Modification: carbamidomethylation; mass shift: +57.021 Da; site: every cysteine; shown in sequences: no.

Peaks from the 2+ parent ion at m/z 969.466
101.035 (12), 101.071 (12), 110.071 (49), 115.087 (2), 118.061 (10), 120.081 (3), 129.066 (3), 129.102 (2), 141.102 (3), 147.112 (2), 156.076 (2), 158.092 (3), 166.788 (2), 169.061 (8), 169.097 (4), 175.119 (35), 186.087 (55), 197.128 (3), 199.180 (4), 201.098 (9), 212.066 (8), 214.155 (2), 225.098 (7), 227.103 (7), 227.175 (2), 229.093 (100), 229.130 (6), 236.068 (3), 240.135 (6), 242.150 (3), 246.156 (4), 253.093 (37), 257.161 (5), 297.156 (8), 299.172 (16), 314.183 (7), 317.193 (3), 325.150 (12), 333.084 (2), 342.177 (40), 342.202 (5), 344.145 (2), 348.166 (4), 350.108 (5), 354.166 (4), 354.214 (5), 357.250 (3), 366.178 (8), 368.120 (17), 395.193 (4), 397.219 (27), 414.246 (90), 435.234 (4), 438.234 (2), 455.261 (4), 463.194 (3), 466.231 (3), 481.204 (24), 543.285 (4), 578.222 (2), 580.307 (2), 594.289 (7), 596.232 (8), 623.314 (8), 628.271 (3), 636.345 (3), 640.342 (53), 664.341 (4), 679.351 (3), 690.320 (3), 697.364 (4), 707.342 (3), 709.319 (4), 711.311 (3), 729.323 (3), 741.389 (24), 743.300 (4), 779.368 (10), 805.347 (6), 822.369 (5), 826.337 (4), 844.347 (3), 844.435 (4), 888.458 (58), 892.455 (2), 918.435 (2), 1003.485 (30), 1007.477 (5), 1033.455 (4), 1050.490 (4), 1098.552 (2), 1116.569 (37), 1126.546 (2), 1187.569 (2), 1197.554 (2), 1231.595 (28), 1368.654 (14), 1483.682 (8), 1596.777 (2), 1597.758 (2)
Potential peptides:
1. [Carbamyl]-GQLLDHDLDFTPEPAAR - 90%
Chemical formula: C84H128N24O29; Monoisotopic mass: 1936.9279 Da; Explained intensity: 79%; Backbone bonds with an ion: 16 of 16; Source protein: Myeloperoxidase (MPO, P05164); Order taken from the database: none
Ion assignments:
m/z 101.035: b1
m/z 101.071: immonium Q
m/z 110.071: immonium H
m/z 120.081: immonium F
m/z 141.102: int PA-CO
m/z 158.092: y1-NH3
m/z 169.097: int PA
m/z 175.119: y1
m/z 199.180: int LL-CO
m/z 201.098: a2
m/z 212.066: b2-NH3
m/z 214.155: int QL-CO
m/z 225.098: int DH-CO
m/z 227.103: int PE
m/z 227.175: int LL
m/z 229.093: b2
m/z 229.130: y2-NH3
m/z 240.135: int PAA
m/z 242.150: int QL
m/z 246.156: y2
m/z 253.093: int DH
m/z 314.183: a3
m/z 317.193: y3
m/z 325.150: b3-NH3
m/z 342.177: b3
m/z 342.202: int LLD
m/z 344.145: int DLD
m/z 366.178: int LDH
m/z 368.120: int DHD
m/z 395.193: int PEPA
m/z 397.219: y4-NH3
m/z 414.246: y4
m/z 438.234: b4-NH3
m/z 455.261: b4
m/z 466.231: int PEPAA
m/z 481.204: int LDHD
m/z 543.285: y5
m/z 623.314: y6-NH3
m/z 640.342: y6
m/z 679.351: a6
m/z 690.320: b6-NH3
m/z 707.342: b6
m/z 741.389: y7
m/z 805.347: b7-NH3
m/z 822.369: b7
m/z 888.458: y8
m/z 918.435: b8-NH3
m/z 1003.485: y9
m/z 1033.455: b9-NH3
m/z 1050.490: b9
m/z 1098.552: y10-H2O
m/z 1116.569: y10
m/z 1197.554: b10
m/z 1231.595: y11
m/z 1368.654: y12
m/z 1483.682: y13
m/z 1596.777: y14

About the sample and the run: Organism: Homo sapiens. Experimental condition: clinical group: histologically normal; time: adult; material: monocytes; extract: basic reversed-phase peptide fractionation; method: basic reversed-phase fractionation, LTQ Orbitrap Velos; fraction: 14. These are HCD spectra.